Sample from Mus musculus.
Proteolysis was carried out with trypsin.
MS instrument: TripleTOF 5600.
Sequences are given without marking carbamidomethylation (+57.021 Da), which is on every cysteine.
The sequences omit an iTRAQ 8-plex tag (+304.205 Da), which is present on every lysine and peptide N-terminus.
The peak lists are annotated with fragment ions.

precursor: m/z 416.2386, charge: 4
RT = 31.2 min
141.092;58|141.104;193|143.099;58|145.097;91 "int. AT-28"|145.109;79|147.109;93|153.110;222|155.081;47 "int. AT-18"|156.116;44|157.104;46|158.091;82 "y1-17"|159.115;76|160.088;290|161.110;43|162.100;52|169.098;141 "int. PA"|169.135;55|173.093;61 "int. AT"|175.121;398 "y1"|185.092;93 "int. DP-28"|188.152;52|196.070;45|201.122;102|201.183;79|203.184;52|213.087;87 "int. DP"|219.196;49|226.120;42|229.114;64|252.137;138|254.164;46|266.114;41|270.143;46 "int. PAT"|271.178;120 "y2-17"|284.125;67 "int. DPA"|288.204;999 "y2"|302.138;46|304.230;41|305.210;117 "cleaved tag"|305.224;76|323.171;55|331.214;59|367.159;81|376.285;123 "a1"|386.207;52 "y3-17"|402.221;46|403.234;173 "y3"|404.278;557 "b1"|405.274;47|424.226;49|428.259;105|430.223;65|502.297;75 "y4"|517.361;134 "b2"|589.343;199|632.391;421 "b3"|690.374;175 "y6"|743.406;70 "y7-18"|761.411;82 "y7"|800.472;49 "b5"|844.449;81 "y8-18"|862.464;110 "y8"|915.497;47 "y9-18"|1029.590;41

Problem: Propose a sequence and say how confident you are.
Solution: {"VIDPATATSVDLR": "99%"}

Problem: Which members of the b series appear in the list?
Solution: b1, b2, b3 and b5.

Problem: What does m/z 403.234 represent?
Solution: m/z 403.234 is assigned as y3, that is, the last 3 residues (DLR), charge 1+.